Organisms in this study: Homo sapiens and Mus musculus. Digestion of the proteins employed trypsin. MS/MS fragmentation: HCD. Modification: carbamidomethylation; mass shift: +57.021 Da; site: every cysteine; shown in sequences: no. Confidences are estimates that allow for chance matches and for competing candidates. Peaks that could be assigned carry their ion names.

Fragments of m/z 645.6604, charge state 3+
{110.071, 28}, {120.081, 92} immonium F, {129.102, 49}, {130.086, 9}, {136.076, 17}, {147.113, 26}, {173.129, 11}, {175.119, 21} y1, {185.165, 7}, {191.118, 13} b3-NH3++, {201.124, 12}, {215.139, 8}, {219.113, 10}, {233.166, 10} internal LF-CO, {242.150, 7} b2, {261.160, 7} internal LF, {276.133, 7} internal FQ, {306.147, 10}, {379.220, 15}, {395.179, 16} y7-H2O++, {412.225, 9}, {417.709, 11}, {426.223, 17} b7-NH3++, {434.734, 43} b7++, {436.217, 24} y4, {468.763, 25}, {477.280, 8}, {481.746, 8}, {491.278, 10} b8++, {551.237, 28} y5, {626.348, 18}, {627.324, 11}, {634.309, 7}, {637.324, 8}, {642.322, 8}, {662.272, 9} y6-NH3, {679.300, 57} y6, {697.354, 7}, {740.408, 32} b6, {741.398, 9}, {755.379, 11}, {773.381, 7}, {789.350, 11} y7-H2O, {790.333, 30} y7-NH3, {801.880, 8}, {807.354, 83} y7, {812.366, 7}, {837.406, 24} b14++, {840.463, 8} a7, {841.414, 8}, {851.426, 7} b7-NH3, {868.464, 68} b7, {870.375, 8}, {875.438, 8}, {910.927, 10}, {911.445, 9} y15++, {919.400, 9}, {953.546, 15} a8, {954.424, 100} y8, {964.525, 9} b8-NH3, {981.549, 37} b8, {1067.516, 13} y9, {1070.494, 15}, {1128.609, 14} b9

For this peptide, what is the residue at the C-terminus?
It is arginine (R).

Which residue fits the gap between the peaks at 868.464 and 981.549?
Gap of 113.085 observed, consistent with residue mass 113.084 for leucine or isoleucine (L/I).

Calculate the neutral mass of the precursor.
1933.959 Da. Working: subtract the proton mass 1.00728 from the m/z, then multiply by 3.

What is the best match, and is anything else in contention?
IQRDLNQLFQQDSSSR, probability 99%

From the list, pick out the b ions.
b2, b6, b7, b8, b9 and b14.

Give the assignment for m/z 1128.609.
It is b9 at m/z 1128.609: the first 9 residues (IQRDLNQLF), charge 1+.

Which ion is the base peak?
The ion at m/z 954.424 is y8, corresponding to the last 8 residues (FQQDSSSR), charge 1+.